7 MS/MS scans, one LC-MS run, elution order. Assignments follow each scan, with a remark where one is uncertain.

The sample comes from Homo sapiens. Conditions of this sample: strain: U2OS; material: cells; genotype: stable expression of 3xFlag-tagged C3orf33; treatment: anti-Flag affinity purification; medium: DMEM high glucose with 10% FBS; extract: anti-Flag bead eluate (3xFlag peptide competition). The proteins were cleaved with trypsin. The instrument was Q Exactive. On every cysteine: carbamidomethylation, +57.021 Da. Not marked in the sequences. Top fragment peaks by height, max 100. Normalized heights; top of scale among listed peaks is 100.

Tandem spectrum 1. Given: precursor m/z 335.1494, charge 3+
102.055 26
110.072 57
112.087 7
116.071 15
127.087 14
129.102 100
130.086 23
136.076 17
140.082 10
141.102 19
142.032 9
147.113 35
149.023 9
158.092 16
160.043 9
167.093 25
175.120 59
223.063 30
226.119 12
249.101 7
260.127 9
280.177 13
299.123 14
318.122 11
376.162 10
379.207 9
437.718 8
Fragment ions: no assignments
Leading candidate: no peptide assigned

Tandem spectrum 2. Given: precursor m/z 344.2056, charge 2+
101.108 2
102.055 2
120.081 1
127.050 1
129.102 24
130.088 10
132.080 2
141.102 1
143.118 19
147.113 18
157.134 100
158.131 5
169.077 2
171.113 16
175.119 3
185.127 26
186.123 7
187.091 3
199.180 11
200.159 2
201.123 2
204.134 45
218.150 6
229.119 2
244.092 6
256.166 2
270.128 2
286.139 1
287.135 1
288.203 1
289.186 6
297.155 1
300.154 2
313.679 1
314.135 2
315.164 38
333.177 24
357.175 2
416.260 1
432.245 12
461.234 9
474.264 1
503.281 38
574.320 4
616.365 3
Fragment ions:
101.108	imm. K
102.055	imm. E
129.102	y(1)-H2O
130.088	y(1)-NH3
143.118	AV-CO internal
147.113	y(1)
157.134	a(2)
171.113	AV internal
185.127	b(2)
186.123	y(2)-H2O
201.123	VE-CO internal
204.134	y(2)
229.119	VE internal
256.166	b(3)
286.139	VEG internal
300.154	AVE internal
315.164	y(3)-H2O
333.177	y(3)
357.175	AVEG internal
432.245	y(4)
503.281	y(5)
616.365	y(6)
Leading candidate: ALAVEGK 0.90
Mods: none

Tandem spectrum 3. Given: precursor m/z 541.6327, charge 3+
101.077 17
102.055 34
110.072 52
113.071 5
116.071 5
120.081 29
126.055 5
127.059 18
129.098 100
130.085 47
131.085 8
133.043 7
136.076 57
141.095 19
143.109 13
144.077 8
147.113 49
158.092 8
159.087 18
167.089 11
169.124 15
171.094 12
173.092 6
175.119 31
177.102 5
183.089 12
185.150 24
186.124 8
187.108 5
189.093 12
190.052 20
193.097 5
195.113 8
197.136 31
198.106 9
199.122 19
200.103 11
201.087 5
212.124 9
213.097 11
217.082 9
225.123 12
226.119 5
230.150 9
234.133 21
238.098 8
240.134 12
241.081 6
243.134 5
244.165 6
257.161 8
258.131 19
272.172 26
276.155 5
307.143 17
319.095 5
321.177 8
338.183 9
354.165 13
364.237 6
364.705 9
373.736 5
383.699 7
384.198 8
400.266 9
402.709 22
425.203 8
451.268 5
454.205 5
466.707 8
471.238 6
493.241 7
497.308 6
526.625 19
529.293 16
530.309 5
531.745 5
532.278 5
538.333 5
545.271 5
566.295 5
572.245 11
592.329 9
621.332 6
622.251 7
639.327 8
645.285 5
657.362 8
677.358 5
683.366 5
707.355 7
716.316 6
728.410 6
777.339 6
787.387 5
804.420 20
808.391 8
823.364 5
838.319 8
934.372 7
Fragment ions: no assignments
Leading candidate: no confident match

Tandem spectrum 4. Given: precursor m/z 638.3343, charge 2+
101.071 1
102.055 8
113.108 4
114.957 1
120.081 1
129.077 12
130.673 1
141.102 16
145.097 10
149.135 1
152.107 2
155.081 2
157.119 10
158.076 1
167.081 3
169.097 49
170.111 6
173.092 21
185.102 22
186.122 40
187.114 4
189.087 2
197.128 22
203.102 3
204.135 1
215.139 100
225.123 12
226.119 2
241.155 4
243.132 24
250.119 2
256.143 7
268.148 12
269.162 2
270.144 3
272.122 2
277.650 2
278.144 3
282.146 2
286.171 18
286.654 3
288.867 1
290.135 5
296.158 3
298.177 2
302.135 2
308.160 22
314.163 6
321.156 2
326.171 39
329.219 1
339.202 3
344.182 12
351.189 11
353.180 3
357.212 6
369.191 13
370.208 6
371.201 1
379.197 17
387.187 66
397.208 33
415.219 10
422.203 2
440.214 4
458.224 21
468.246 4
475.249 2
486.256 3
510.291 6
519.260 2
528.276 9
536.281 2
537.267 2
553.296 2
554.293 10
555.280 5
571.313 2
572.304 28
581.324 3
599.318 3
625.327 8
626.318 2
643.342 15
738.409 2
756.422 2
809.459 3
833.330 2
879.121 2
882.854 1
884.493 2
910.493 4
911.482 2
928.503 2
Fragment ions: no assignments
Leading candidate: no peptide assigned

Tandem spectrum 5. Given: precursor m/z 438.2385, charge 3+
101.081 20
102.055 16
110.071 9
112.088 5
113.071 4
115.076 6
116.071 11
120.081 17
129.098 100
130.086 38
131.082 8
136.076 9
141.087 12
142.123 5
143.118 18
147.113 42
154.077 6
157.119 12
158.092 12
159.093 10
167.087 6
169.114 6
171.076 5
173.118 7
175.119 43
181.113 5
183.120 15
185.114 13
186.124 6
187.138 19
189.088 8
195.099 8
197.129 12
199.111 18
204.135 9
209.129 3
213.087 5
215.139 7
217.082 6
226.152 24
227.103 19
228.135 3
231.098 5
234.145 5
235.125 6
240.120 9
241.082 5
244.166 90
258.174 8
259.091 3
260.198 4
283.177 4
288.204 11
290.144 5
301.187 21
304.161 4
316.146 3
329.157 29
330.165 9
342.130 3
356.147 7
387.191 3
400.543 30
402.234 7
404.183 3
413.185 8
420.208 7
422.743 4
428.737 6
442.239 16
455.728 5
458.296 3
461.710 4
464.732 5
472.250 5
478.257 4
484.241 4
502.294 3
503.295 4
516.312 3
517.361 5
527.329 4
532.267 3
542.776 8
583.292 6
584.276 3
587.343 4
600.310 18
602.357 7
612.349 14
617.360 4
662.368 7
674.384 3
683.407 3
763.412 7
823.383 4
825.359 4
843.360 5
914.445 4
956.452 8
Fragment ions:
102.055	imm. E
130.086	y(1)-NH3
147.113	y(1)
244.166	y(2)
356.147	PEE internal
400.543	y(10)³⁺
422.743	y(7)²⁺
458.296	y(4)
478.257	y(8)-H2O²⁺
484.241	PEEK internal
542.776	y(9)-H2O²⁺
587.343	y(5)
600.310	y(10)²⁺
956.452	b(8)
Leading candidate: LPEEKEETIPK 0.85
Mods: none

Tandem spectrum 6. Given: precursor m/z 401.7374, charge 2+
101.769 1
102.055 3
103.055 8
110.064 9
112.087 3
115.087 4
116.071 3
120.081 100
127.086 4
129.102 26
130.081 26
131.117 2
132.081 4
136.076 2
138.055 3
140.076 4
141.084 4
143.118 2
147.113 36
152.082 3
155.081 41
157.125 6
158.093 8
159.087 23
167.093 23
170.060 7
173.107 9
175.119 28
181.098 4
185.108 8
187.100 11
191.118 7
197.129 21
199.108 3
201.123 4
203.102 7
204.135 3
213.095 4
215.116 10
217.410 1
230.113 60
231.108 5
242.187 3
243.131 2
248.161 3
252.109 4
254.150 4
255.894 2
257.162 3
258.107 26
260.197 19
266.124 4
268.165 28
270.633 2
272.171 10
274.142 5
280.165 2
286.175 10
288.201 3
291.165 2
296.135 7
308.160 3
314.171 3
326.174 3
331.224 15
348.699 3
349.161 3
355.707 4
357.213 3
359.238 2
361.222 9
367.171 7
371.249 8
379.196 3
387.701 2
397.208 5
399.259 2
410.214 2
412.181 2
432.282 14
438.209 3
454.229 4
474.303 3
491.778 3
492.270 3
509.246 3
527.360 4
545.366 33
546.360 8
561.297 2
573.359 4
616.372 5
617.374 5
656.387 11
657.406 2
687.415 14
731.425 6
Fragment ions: no assignments
Leading candidate: none found

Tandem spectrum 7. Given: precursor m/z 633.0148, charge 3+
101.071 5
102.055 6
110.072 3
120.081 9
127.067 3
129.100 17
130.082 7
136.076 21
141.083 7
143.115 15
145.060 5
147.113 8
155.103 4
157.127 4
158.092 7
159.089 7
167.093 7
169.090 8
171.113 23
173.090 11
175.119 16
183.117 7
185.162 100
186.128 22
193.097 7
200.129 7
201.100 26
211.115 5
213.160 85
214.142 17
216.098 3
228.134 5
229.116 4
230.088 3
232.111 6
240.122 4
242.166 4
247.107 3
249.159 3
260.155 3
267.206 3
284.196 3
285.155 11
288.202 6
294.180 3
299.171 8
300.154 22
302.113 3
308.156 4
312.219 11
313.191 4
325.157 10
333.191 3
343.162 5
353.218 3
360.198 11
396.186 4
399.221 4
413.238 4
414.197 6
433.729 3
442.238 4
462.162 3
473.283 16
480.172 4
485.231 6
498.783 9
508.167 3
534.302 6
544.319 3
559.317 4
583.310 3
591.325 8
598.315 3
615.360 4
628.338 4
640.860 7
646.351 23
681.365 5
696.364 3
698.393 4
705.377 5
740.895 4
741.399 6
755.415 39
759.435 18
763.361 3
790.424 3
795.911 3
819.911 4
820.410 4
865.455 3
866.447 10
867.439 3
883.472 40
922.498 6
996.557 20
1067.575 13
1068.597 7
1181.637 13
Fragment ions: no assignments
Leading candidate: no reliable match